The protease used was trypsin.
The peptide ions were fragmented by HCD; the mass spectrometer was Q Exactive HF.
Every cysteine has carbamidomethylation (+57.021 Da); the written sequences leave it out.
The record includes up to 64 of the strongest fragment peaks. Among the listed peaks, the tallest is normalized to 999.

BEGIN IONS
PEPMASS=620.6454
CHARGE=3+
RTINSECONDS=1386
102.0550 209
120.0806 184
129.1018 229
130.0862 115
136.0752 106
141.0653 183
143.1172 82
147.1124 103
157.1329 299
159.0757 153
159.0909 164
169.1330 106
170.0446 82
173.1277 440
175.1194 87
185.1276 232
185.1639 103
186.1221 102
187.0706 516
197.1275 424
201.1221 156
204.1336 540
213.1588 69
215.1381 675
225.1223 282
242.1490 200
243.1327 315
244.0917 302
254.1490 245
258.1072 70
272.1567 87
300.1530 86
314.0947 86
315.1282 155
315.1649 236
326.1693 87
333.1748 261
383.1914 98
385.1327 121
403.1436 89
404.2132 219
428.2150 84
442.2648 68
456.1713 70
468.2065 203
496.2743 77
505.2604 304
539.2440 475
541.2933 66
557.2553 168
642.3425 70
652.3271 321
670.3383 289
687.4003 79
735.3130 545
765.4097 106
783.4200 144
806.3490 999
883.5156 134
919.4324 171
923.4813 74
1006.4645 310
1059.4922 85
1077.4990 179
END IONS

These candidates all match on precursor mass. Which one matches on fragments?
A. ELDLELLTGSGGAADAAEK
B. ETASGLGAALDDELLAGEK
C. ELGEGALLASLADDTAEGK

C fits best. Tally of matched b and y ions: 2 for A, 3 for B and 15 for C.

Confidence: 99%
Assignments: {"y8": 806.3490, "a2": 215.1381, "y7": 735.3130, "y2": 204.1336, "GE internal": 187.0706, "b6-H2O": 539.2440, "SL-CO internal": 173.1277, "b7-H2O": 652.3271, "b2": 243.1327, "y10": 1006.4645, "y5": 505.2604, "GEG internal": 244.0917, "AL-CO internal": 157.1329, "b7": 670.3383, "b2-H2O": 225.1223, "y3": 333.1748, "y3-H2O": 315.1649, "AL internal": 185.1276, "y1-H2O": 129.1018, "y4": 404.2132, "a1": 102.0550, "b5-H2O": 468.2065, "GAL internal": 242.1490, "AS-H2O internal": 141.0653, "y11": 1077.4990, "y9": 919.4324, "b6": 557.2553, "SL internal": 201.1221, "GEGA internal": 315.1282, "AS internal": 159.0757, "b8": 783.4200, "y1-NH3": 130.0862, "b8-H2O": 765.4097, "y1": 147.1124, "y2-H2O": 186.1221, "ADDT internal": 403.1436, "a3": 272.1567, "b3": 300.1530, "y11-H2O": 1059.4922, "b10-H2O": 923.4813, "EGA internal": 258.1072, "a7": 642.3425}